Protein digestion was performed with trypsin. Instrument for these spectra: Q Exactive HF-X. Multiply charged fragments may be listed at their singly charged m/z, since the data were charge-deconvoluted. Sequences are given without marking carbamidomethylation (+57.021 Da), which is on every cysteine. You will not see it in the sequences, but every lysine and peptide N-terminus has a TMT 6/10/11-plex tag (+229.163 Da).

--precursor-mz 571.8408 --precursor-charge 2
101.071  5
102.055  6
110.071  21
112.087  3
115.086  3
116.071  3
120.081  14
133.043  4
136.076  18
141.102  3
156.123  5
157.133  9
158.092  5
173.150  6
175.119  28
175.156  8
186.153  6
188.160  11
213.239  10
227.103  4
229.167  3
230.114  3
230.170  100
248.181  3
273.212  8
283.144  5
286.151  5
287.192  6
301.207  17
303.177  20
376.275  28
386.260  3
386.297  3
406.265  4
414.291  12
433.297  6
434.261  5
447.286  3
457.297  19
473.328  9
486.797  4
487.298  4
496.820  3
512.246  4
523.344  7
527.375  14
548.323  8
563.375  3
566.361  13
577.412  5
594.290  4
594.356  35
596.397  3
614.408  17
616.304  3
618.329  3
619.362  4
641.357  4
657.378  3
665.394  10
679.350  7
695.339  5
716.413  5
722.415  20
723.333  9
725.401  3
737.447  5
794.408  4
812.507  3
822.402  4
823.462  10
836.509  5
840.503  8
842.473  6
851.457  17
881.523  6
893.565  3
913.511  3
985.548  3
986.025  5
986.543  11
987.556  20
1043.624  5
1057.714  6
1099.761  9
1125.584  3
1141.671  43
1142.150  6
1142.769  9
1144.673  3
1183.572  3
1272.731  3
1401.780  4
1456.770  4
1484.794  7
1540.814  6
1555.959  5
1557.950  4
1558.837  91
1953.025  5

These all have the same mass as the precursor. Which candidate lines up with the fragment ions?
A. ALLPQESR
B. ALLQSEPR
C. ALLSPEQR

ALLSPEQR, candidate C. Count of matched b and y ions: 7 for A, 6 for B and 9 for C.

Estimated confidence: 0.98
Fragment matches: imm Q = 101.071, imm E = 102.055, imm R-NH3 = 112.087, y1-NH3+ = 158.092, y1+ = 175.119, whole tag = 230.170, a1+ = 273.212, y2-NH3+ = 286.151, b1+ = 301.207, y2+ = 303.177, a2+ = 386.297, b2+ = 414.291, y4-NH3+ = 512.246, b3+ = 527.375, b4-H2O+ = 596.397, b4+ = 614.408, y5+ = 616.304, a6+ = 812.507, b6+ = 840.503, y7+ = 842.473